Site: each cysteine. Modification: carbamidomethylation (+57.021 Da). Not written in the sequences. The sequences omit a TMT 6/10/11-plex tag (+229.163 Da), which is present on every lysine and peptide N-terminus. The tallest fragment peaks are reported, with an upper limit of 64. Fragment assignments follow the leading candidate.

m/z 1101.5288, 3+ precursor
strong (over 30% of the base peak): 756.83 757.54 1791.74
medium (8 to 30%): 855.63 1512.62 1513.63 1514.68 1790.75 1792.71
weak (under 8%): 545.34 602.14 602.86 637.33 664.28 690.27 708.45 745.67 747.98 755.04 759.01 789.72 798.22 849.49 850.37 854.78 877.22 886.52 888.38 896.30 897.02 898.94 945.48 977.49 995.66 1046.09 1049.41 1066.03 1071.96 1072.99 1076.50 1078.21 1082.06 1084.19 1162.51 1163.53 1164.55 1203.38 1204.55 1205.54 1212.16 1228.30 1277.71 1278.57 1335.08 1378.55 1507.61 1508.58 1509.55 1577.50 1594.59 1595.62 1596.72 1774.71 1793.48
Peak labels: 849.49 (y5), 1203.38 (y8), 708.45 (y10^2), 1512.62 (y11), 756.83 (y11^2), 854.78 (y13^2), 545.34 (b3), 1049.41 (b7), 1162.51 (b8), 1378.55 (b10), 1507.61 (b11), 1594.59 (b12), 1790.75 (b14), 896.30 (b14^2), 1163.53 (b19^2), 850.37 (y5 M+1), 1204.55 (y8 M+1), 1508.58 (b11 M+1), 1595.62 (b12 M+1)
Possible identities: {"DISPEDYIDTESPVPPDPEQPDCTK": 0.99}
Precursor error: +1.7 ppm | Intensity explained: 35% | Cleavages seen: 11 of 24 | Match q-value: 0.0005 | Taxon: Homo sapiens

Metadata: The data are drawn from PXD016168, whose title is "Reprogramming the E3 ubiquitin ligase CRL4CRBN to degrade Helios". The sample was taken from Homo sapiens. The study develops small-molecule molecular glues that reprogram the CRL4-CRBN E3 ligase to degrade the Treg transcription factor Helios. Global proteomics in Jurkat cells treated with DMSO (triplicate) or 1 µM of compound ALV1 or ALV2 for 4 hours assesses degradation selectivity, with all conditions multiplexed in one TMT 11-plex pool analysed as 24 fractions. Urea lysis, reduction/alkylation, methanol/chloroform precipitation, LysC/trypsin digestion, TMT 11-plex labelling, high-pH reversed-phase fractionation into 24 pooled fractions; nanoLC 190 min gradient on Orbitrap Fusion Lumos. Cleaved with trypsin. The instrument was Orbitrap Fusion Lumos, and the fragmentation method was CID. Expect fragment mass errors of up to 0.5 m/z.